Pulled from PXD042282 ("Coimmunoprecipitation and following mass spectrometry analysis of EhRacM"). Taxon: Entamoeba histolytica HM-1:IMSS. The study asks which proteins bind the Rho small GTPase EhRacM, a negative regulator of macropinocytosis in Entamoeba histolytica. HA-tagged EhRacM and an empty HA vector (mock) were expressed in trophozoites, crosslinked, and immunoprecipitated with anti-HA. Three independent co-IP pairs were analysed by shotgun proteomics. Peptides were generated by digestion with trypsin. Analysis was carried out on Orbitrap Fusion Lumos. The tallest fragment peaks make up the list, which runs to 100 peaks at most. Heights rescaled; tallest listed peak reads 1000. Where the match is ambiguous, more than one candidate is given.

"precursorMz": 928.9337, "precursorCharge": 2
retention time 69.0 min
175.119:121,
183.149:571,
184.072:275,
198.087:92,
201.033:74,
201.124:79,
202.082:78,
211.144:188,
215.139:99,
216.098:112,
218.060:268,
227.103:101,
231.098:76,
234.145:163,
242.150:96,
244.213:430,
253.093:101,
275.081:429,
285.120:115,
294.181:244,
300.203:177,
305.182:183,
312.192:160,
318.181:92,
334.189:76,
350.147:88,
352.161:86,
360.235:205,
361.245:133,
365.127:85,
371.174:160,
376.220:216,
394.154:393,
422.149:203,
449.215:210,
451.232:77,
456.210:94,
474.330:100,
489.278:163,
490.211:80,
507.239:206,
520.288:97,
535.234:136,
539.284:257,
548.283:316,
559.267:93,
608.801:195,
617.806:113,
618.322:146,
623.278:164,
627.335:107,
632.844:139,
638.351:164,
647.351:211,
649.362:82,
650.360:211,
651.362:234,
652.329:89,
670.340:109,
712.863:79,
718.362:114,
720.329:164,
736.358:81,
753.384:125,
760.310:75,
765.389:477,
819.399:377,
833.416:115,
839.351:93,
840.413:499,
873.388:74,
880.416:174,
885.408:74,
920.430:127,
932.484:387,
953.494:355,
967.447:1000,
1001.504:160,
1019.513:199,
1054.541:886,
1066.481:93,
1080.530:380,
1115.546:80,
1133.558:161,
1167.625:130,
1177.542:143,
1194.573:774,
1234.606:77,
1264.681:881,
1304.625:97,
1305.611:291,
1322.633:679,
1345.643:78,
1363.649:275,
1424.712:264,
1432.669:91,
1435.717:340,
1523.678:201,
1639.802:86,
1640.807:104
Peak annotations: 218.060: b2, 275.081: b3, 318.181: int GFL, 360.235: y3, 365.127: int C[+57.0215]GF, 394.154: a4, 422.149: b4, 489.278: y4, 507.239: a5, 535.234: b5, 618.322: y5, 718.362: y12++, 760.310: b7-NH3, 765.389: y6, 873.388: b8-NH3, 880.416: y7, 967.447: y8, 1080.530: y9, 1177.542: y10-NH3, 1194.573: y10, 1304.625: y11-H2O, 1305.611: y11-NH3, 1322.633: y11, 1435.717: y12, 1639.802: y14, 1640.807: y14 iso1
Candidate sequences:
  GC[+57.0215]GFLQNISDFEEGRK | 99%
Chemical formula: C79H121N23O27S
Calculated monoisotopic mass: 1855.8523 Da
Explained intensity: 35%
Source protein: Uncharacterized protein (EHI_068510, C4LU42)
Species: Entamoeba histolytica
Order not shown by the fragments: G1-C2, G14-K16
Another precursor seems to contribute: VPHDVVGDISNTEC[+57.0215]PITISDVYAASK (3+, m/z 929.79): 234.145: y2, 305.182: y3, 334.189: b3, 376.220: y4, 449.215: b4, 539.284: y5, 548.283: b5, 638.351: y6, 647.351: b6, 819.399: b8, 840.413: y8, 932.484: b9, 953.494: y9, 1019.513: b10, 1054.541: y10, 1133.558: b11, 1167.625: y11, 1234.606: b12, 1264.681: y12, 1363.649: b13, 1424.712: y13, 1523.678: b14